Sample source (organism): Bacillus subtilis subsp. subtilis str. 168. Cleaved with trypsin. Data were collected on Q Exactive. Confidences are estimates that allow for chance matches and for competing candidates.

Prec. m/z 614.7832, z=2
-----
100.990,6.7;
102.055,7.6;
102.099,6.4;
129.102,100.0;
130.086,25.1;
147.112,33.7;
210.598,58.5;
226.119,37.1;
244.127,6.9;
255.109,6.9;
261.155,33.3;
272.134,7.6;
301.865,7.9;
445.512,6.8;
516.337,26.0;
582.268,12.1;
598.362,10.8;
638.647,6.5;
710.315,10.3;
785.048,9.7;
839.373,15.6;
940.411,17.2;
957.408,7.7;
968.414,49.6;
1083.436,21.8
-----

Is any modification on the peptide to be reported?
No modification to report.

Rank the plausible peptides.
DRYFQEENK [99%]

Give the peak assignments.
102.055 [immonium E] | 129.102 [y1-H2O] | 130.086 [y1-NH3] | 147.112 [y1] | 244.127 [y2-NH3] | 255.109 [b2-NH3] | 261.155 [y2] | 272.134 [b2] | 582.268 [b4] | 710.315 [b5] | 839.373 [b6] | 940.411 [y7-NH3] | 968.414 [b7]

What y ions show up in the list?
y1 and y2.